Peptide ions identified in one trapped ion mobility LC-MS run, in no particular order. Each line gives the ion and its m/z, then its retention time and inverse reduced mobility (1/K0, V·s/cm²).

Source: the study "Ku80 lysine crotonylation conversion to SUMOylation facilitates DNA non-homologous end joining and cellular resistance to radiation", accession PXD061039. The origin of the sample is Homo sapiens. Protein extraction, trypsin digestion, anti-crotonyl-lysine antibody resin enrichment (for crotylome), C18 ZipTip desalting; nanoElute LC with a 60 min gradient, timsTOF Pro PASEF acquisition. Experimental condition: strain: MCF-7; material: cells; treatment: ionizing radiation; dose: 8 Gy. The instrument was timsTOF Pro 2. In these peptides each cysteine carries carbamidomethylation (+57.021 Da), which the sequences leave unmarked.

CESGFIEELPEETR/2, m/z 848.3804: 42.1 min, 1/K0 1.074
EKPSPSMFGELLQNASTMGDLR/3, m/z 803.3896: 74.0 min, 1/K0 0.963
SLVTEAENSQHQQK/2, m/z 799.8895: 7.6 min, 1/K0 1.102
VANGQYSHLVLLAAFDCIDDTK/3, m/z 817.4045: 71.6 min, 1/K0 0.962
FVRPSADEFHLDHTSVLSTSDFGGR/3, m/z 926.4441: 45.7 min, 1/K0 1.015
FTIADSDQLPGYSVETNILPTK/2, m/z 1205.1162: 69.2 min, 1/K0 1.291
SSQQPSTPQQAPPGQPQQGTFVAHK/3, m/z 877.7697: 14.3 min, 1/K0 0.971
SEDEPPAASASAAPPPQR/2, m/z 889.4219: 10.4 min, 1/K0 1.094
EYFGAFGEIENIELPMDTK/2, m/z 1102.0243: 79.8 min, 1/K0 1.242
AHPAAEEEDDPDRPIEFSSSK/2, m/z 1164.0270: 14.8 min, 1/K0 1.237
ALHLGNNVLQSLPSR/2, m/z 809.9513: 39.2 min, 1/K0 1.062
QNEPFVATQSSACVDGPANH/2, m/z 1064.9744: 26.8 min, 1/K0 1.193
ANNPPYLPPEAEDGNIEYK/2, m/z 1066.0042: 41.8 min, 1/K0 1.185
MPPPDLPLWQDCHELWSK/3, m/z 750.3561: 66.2 min, 1/K0 0.920
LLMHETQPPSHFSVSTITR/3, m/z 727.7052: 32.8 min, 1/K0 0.916
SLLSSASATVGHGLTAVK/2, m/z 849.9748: 44.3 min, 1/K0 1.198
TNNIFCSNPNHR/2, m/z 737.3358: 8.2 min, 1/K0 0.999
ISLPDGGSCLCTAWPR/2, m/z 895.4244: 54.0 min, 1/K0 1.120
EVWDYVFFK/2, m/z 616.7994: 71.0 min, 1/K0 0.929
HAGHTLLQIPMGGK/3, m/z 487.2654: 23.2 min, 1/K0 0.828
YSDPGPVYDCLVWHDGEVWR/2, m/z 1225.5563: 63.1 min, 1/K0 1.276
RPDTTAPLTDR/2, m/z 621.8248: 6.8 min, 1/K0 0.937
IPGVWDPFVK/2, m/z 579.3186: 62.2 min, 1/K0 0.904
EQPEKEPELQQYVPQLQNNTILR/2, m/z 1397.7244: 56.8 min, 1/K0 1.354
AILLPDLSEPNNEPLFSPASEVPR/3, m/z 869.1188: 78.6 min, 1/K0 0.970
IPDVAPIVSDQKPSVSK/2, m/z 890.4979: 31.0 min, 1/K0 1.163
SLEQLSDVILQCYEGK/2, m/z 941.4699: 72.2 min, 1/K0 1.142
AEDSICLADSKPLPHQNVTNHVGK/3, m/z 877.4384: 19.1 min, 1/K0 1.021
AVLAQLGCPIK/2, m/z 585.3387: 35.1 min, 1/K0 0.918
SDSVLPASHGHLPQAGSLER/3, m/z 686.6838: 23.2 min, 1/K0 0.907
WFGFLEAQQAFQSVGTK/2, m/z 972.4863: 76.7 min, 1/K0 1.190
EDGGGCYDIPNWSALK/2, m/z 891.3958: 53.5 min, 1/K0 1.095
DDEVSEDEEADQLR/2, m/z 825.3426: 20.2 min, 1/K0 1.056
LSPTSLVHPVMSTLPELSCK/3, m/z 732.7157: 62.6 min, 1/K0 0.917
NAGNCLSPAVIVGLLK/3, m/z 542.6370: 76.3 min, 1/K0 0.856
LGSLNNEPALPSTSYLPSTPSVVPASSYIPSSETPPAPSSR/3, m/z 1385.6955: 73.6 min, 1/K0 1.169
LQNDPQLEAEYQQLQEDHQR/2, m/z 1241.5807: 33.5 min, 1/K0 1.284
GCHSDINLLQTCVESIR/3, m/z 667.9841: 44.6 min, 1/K0 0.870
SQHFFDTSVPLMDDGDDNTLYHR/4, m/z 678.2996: 53.1 min, 1/K0 0.947
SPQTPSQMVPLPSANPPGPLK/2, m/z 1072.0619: 51.0 min, 1/K0 1.240
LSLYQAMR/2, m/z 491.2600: 29.5 min, 1/K0 0.849
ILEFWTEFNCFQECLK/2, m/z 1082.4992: 82.6 min, 1/K0 1.207
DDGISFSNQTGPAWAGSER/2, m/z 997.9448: 44.2 min, 1/K0 1.152
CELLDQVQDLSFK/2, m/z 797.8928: 61.7 min, 1/K0 1.056
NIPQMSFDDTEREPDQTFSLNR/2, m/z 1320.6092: 50.3 min, 1/K0 1.317
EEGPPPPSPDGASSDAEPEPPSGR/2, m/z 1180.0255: 19.5 min, 1/K0 1.251
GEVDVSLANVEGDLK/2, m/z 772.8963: 51.1 min, 1/K0 1.045
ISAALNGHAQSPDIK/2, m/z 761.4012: 13.7 min, 1/K0 1.060
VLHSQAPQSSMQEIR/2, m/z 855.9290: 11.5 min, 1/K0 1.091